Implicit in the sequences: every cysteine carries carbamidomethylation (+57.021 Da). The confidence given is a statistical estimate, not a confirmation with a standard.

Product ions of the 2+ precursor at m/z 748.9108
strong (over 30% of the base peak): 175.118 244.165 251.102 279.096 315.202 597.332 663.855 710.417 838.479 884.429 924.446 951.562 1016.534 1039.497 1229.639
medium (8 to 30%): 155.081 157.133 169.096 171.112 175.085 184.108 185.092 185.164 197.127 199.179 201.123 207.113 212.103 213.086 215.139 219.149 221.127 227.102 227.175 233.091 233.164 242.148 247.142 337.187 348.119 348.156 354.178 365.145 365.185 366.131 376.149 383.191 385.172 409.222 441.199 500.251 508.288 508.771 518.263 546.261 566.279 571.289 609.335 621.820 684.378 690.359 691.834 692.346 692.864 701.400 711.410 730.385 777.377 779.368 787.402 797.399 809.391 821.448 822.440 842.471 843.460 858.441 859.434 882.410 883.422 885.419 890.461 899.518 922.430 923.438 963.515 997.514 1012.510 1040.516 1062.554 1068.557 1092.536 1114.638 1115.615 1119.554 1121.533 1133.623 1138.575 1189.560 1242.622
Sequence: LGPN[+0.9840]YLQLPANAPK (confidence 0.98)
Modified residues: deamidation on N4; Molecular formula: C69H109N17O20; Calculated mass: 1495.8035 Da; Backbone bonds with an ion: 10 of 13; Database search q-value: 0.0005; Precursor neutral mass: 1495.807 Da
Matched peaks:
* 244.17 = y2
* 315.20 = y3
* 597.33 = y6
* 710.42 = y7
* 838.48 = y8
* 951.56 = y9
* 1114.64 = y10
* 1229.64 = y11
* 663.86 = y12++
* 171.11 = b2
* 383.19 = b4
* 546.26 = b5
* 787.40 = b7
* 1068.56 = b10
* 821.45 = y8-NH3
* 365.19 = b4-H2O
* 518.26 = a5
* 354.18 = internal-PANA
* 376.15 = internal-PN[+0.9840]Y

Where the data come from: The material is from Nicotiana benthamiana. Sample conditions: material: leaf; treatment: biotin labelling; time: 30 min; extract: streptavidin enrichment of biotinylated proteins. The digest was prepared with trypsin. Acquisition: HCD on Q Exactive.